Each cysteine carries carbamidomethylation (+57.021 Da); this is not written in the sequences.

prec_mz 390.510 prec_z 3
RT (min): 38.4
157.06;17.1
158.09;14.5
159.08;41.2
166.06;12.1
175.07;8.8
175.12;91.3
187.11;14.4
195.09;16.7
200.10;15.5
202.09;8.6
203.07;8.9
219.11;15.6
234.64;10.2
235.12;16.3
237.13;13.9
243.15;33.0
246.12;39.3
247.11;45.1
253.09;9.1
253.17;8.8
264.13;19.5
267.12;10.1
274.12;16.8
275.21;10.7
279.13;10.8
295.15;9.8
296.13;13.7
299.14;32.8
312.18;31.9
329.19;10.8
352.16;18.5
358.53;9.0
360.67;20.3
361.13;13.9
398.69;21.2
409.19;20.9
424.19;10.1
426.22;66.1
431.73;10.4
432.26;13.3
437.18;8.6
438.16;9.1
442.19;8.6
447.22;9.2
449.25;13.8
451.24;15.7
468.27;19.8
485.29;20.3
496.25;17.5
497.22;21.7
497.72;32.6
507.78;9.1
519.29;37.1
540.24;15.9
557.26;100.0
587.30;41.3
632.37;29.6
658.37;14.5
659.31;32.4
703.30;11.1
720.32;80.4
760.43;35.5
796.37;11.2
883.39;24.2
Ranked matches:
1. SAQYYMNHR [almost certain, 99%]
Molecular formula: C50H72N16O15S
Calculated mass: 1168.5084 Da
Intensity explained: 42%
Taxon: Ruegeria pomeroyi
Measured neutral mass: 1168.508 Da
Annotated peaks:
157.06;17.1 ?
158.09;14.5 y1-NH3
159.08;41.2 b2
166.06;12.1 ?
175.07;8.8 ?
175.12;91.3 y1
187.11;14.4 ?
195.09;16.7 ?
200.10;15.5 int AQ
202.09;8.6 ?
203.07;8.9 ?
219.11;15.6 ?
234.64;10.2 ?
235.12;16.3 ?
237.13;13.9 ?
243.15;33.0 ?
246.12;39.3 ?
247.11;45.1 ?
253.09;9.1 ?
253.17;8.8 ?
264.13;19.5 ?
267.12;10.1 ?
274.12;16.8 ?
275.21;10.7 ?
279.13;10.8 y4(2+)
295.15;9.8 y2-NH3
296.13;13.7 ?
299.14;32.8 ?
312.18;31.9 y2
329.19;10.8 ?
352.16;18.5 ?
358.53;9.0 ?
360.67;20.3 y5(2+)
361.13;13.9 ?
398.69;21.2 ?
409.19;20.9 y3-NH3
424.19;10.1 ?
426.22;66.1 y3
431.73;10.4 ?
432.26;13.3 ?
437.18;8.6 ?
438.16;9.1 ?
442.19;8.6 y6(2+)
447.22;9.2 ?
449.25;13.8 ?
451.24;15.7 ?
468.27;19.8 ?
485.29;20.3 ?
496.25;17.5 ?
497.22;21.7 ?
497.72;32.6 y7-NH3(2+)
507.78;9.1 ?
519.29;37.1 ?
540.24;15.9 y4-NH3
557.26;100.0 y4
587.30;41.3 ?
632.37;29.6 ?
658.37;14.5 ?
659.31;32.4 ?
703.30;11.1 y5-NH3
720.32;80.4 y5
760.43;35.5 ?
796.37;11.2 ?
883.39;24.2 y6

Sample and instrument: Organisms in this study: Alteromonas macleodii and Ruegeria pomeroyi DSS-3. Conditions of this sample: strain: DSS-3; material: cells; medium: glucose + acetate. The digestion used trypsin. The mass spectrometer was Orbitrap Fusion.